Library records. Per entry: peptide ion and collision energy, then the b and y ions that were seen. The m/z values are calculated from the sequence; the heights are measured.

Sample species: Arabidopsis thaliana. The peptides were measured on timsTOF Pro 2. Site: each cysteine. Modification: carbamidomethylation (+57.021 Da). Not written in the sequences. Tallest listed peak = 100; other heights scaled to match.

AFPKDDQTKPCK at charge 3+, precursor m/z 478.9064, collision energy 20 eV
404.1962; 54 "y3+" / 532.2912; 64 "y4+" /
560.2768; 100 "y9++" / 608.8032; 63 "y10++" /
903.4207; 39 "b8+" / 991.4513; 28 "y8+" /
1119.5463; 17 "y9+"

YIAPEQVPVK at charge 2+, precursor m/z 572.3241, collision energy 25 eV
277.1547; 100 "b2+" / 343.2340; 78 "y3+" /
348.1918; 52 "b3+" / 442.3024; 57 "y4+" /
699.4036; 40 "y6+" / 796.4564; 74 "y7+" /
867.4935; 75 "y8+"

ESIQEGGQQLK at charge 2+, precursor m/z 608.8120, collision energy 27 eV
260.1969; 46 "y2+" / 516.3140; 40 "y4+" /
573.3355; 65 "y5+" / 587.2672; 100 "b5+" /
630.3569; 46 "y6+" / 644.2886; 20 "b6+" /
759.3995; 37 "y7+" / 829.3687; 64 "b8+" /
887.4581; 46 "y8+" / 1000.5422; 67 "y9+" /
1070.5112; 22 "b10+"

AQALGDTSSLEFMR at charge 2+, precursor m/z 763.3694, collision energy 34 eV
271.1401; 54 "b3+" / 582.2704; 100 "y4+" /
782.3865; 71 "y6+" / 869.4186; 71 "y7+" /
970.4662; 35 "y8+" / 1085.4932; 51 "y9+" /
1142.5146; 54 "y10+" / 1255.5988; 75 "y11+" /
1326.6359; 69 "y12+"

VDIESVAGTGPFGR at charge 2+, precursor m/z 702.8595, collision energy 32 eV
232.1404; 46 "y2+" / 457.2293; 34 "b4+" /
533.2831; 59 "y5+" / 544.2613; 43 "b5+" /
634.3307; 32 "y6+" / 643.3297; 30 "b6+" /
691.3522; 42 "y7+" / 714.3668; 24 "b7+" /
762.3893; 100 "y8+" / 861.4577; 31 "y9+" /
948.4897; 37 "y10+" / 1077.5323; 55 "y11+" /
1190.6165; 38 "y12+"

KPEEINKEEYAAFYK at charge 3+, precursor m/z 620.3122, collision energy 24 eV
310.1761; 57 "y2+" / 484.7560; 100 "b8++" /
549.2773; 50 "b9++" / 574.7848; 61 "y9++" /
666.3275; 65 "b11++" / 711.3672; 36 "b6+" /
762.3821; 38 "y6+" / 775.3803; 52 "b13++" /
839.4622; 33 "b7+" / 865.9172; 58 "y14++" /
891.4247; 33 "y7+" / 1148.5623; 46 "y9+"

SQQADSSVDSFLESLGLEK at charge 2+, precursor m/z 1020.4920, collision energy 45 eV
344.1565; 82 "b3+" / 446.2609; 40 "y4+" /
530.2205; 40 "b5+" / 617.2526; 79 "b6+" /
646.3770; 100 "y6+" / 888.5037; 51 "y8+" /
1005.4120; 6 "b10+" / 1237.6311; 17 "y11+" /
1423.7314; 66 "y13+" / 1625.7905; 49 "y15+"

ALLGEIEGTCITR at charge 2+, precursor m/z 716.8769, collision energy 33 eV
276.1666; 68 "y2+" / 484.2766; 75 "b5+" /
549.2814; 8 "y4+" / 597.3607; 25 "b6+" /
650.3290; 57 "y5+" / 707.3505; 93 "y6+" /
726.4033; 100 "b7+" / 836.3931; 44 "y7+" /
949.4772; 25 "y8+" / 1078.5198; 24 "y9+" /
1135.5413; 64 "y10+" / 1248.6252; 15 "y11+"

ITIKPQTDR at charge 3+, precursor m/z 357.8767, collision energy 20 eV
372.7036; 62 "y6++" / 391.1936; 32 "y3+" /
479.7694; 88 "y8++" / 519.2521; 52 "y4+" /
616.3049; 100 "y5+" / 744.3999; 61 "y6+"

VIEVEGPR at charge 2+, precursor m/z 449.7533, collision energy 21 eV
329.1932; 27 "y3+" / 458.2358; 33 "y4+" /
557.3042; 46 "y5+" / 570.3134; 19 "b5+" /
686.3468; 100 "y6+" / 799.4308; 22 "y7+"

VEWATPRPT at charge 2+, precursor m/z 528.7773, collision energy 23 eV
415.1976; 56 "b3+" / 470.2722; 31 "y4+" /
486.2347; 45 "b4+" / 571.3198; 57 "y5+" /
642.3569; 72 "y6+" / 828.4363; 100 "y7+" /
840.4363; 58 "b7+"

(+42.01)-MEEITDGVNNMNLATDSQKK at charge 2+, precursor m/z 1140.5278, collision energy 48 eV
432.1435; 100 "b3+" / 490.2984; 48 "y4+" /
545.2276; 24 "b4+" / 605.3253; 22 "y5+" /
706.3730; 28 "y6+" / 761.3022; 57 "b6+" /
777.4101; 79 "y7+" / 818.3237; 68 "b7+" /
917.3921; 22 "b8+" / 1004.5371; 28 "y9+" /
1363.6635; 36 "y12+"